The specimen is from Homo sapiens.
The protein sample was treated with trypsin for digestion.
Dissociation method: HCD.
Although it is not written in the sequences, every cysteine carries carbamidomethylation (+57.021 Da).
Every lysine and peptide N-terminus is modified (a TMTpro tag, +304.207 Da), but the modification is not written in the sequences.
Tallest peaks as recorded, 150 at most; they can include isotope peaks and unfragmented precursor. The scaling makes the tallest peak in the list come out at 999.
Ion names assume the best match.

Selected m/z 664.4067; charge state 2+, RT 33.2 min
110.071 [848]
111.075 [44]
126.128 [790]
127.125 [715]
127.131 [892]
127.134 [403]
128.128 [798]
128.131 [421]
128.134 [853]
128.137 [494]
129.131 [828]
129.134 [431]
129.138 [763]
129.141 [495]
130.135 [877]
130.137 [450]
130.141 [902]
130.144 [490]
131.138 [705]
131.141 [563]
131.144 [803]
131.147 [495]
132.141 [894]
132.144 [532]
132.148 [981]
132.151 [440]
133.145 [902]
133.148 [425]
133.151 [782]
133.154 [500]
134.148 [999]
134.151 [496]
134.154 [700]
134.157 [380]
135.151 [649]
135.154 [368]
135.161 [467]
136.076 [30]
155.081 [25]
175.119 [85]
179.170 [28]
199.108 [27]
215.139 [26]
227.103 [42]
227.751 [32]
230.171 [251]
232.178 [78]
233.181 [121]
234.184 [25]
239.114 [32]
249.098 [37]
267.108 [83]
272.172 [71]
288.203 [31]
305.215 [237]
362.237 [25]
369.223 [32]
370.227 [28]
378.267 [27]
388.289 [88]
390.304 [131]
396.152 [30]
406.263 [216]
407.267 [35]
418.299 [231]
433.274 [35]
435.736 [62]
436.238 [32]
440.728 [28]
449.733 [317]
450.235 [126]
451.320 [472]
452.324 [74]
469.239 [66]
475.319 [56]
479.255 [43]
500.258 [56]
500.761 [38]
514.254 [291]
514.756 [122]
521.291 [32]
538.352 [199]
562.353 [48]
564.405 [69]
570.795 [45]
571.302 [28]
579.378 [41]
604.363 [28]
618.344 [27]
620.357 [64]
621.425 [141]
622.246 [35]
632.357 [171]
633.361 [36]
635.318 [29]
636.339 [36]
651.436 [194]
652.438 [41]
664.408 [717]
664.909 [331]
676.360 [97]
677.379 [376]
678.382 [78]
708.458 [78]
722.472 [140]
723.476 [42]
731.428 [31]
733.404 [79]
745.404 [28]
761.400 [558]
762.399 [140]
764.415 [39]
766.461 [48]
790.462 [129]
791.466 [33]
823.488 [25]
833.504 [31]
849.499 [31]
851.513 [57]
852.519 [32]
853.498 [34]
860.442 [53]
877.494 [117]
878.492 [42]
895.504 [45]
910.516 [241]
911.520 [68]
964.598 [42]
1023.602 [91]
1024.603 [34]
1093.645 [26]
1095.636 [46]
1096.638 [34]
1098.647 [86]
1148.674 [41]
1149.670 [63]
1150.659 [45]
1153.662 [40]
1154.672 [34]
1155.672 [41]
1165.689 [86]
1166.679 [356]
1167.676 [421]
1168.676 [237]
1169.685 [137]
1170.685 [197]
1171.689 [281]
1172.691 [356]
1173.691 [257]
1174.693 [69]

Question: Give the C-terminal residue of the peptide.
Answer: Residue: lysine (K).

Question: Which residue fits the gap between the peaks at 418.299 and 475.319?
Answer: Observed 57.020, residue mass 57.021, matched to glycine (G).

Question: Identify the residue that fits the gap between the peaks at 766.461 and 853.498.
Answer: gap=87.037; residue=serine (S); residue mass=87.032

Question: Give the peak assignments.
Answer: 451.320 [y(1)], 538.352 [y(2)], 651.436 [y(3)], 766.461 [y(4)], 853.498 [y(5)], 910.516 [y(6)], 418.299 [b(1)], 475.319 [b(2)], 562.353 [b(3)], 677.379 [b(4)], 790.462 [b(5)], 877.494 [b(6)], 390.304 [a(1)], 849.499 [a(6)], 664.408 [precursor^2+], 305.215 [whole tag], 126.128 [reporter], 127.125 [reporter], 127.131 [reporter], 127.134 [reporter], 128.128 [reporter], 128.131 [reporter], 128.134 [reporter], 128.137 [reporter], 129.131 [reporter], 129.134 [reporter], 129.138 [reporter], 129.141 [reporter], 130.135 [reporter], 130.137 [reporter], 130.141 [reporter], 130.144 [reporter], 131.138 [reporter], 131.141 [reporter], 131.144 [reporter], 131.147 [reporter], 132.141 [reporter], 132.144 [reporter], 132.148 [reporter], 132.151 [reporter], 133.145 [reporter], 133.148 [reporter], 133.151 [reporter], 133.154 [reporter], 134.148 [reporter], 134.151 [reporter], 134.154 [reporter], 134.157 [reporter], 135.151 [reporter], 135.154 [reporter], 135.161 [reporter], 452.324 [y(1) isotope], 652.438 [y(3) isotope], 664.909 [precursor^2+ isotope], 678.382 [b(4) isotope], 791.466 [b(5) isotope], 878.492 [b(6) isotope], 911.520 [y(6) isotope]

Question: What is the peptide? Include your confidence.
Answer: LGSDISK [98%]

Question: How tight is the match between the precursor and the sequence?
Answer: The error is -1.2 ppm relative to the theoretical m/z of 664.4075.

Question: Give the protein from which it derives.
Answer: Helicase MOV-10 (MOV10, Q9HCE1), residues 95 to 101.